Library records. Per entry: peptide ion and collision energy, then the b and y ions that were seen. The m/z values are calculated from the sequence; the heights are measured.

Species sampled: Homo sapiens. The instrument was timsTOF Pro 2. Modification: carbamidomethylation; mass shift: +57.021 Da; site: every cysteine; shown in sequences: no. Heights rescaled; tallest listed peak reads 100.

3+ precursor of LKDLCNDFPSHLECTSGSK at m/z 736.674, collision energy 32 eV
> 242.186 20 b2
> 291.166 42 y3
> 357.213 20 b3
> 470.297 22 b4
> 479.246 32 y5
> 503.737 100 b8 2+
> 509.735 68 y9 2+
> 595.779 38 b10 2+
> 601.777 29 y11 2+
> 639.277 27 y6
> 664.309 26 b11 2+
> 675.311 70 y12 2+
> 732.825 56 y13 2+
> 744.371 24 b6
> 768.319 50 y7
> 785.372 46 b13 2+
> 789.846 18 y14 2+
> 859.398 30 b7
> 869.862 30 y15 2+
> 881.403 35 y8
> 983.917 37 y17 2+
> 1006.466 17 b8
> 1018.462 53 y9
> 1031.454 80 b18 2+
> 1047.965 20 y18 2+
> 1190.551 43 b10
> 1202.547 20 y11

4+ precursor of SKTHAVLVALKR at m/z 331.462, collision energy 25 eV
> 244.171 33 y4 2+
> 303.214 41 y2
> 416.298 92 y3
> 487.335 100 y4
> 525.278 74 b5
> 586.404 31 y5
> 624.346 45 b6

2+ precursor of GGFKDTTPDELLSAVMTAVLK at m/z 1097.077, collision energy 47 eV
> 430.302 61 y4
> 505.241 30 b5
> 606.288 35 b6
> 707.336 100 b7
> 919.528 41 y9
> 1032.612 40 y10
> 1145.696 21 y11
> 1161.542 33 b11
> 1274.739 31 y12
> 1486.819 22 y14
> 1531.764 13 b15

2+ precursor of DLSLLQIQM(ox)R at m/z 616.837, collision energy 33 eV
> 316.150 13 b3
> 429.234 100 b4
> 450.213 14 y3
> 691.356 59 y5
> 804.440 36 y6
> 917.524 51 y7
> 1004.556 25 y8

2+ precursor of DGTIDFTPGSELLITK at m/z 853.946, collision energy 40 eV
> 248.160 9 y2
> 274.103 15 b3
> 361.245 11 y3
> 387.187 8 b4
> 474.329 9 y4
> 502.214 23 b5
> 587.413 8 y5
> 649.283 13 b6
> 716.455 4 y6
> 750.330 11 b7
> 803.487 2 y7
> 847.383 2 b8
> 860.509 7 y8
> 904.405 6 b9
> 957.562 100 y9
> 1058.609 34 y10
> 1205.678 22 y11
> 1233.563 1 b12
> 1320.705 26 y12
> 1346.647 3 b13
> 1433.789 9 y13
> 1459.731 2 b14

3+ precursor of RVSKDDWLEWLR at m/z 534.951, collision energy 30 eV
> 288.203 46 y2
> 293.669 54 b5 2+
> 343.209 50 b3
> 351.182 15 b6 2+
> 444.222 32 b7 2+
> 471.304 39 b4
> 474.282 99 y3
> 500.764 29 b8 2+
> 586.331 19 b5
> 603.325 100 y4
> 701.358 30 b6
> 716.409 51 y5
> 887.437 23 b7
> 902.488 20 y6
> 1000.521 16 b8
> 1017.515 7 y7
> 1129.564 7 b9

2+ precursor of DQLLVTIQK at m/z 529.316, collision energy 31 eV
> 244.093 59 b2
> 275.171 87 y2
> 357.177 66 b3
> 388.255 56 y3
> 470.261 90 b4
> 489.303 100 y4
> 569.329 52 b5
> 783.461 15 b7

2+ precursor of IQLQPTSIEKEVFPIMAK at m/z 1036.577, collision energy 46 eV
> 242.150 43 b2
> 355.234 100 b3
> 462.274 40 y4
> 483.293 66 b4
> 559.327 47 y5
> 681.393 62 b6
> 706.396 100 y6
> 1062.602 49 y9
> 1191.644 55 y10
> 1267.689 43 b11
> 1391.760 19 y12
> 1513.826 47 b13
> 1589.861 19 y14

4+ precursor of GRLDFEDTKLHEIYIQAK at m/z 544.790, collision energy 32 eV
> 346.208 61 y3
> 442.241 100 b4
> 589.309 85 b5
> 621.864 41 y10 2+
> 622.356 40 y5
> 656.836 70 b11 2+
> 735.440 44 y6
> 833.379 25 b7
> 864.483 14 y7

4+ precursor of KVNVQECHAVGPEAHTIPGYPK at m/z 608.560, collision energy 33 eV
> 244.166 11 y2
> 407.229 45 y3
> 464.250 22 y4
> 492.269 24 y9 2+
> 498.240 42 b8 2+
> 533.759 35 b9 2+
> 561.303 58 y5
> 611.804 25 b11 2+
> 674.387 22 y6
> 698.383 23 b6
> 760.370 25 b14 2+
> 775.435 51 y7
> 858.414 49 b7
> 879.423 100 b16 2+
> 912.494 35 y8
> 1066.510 23 b9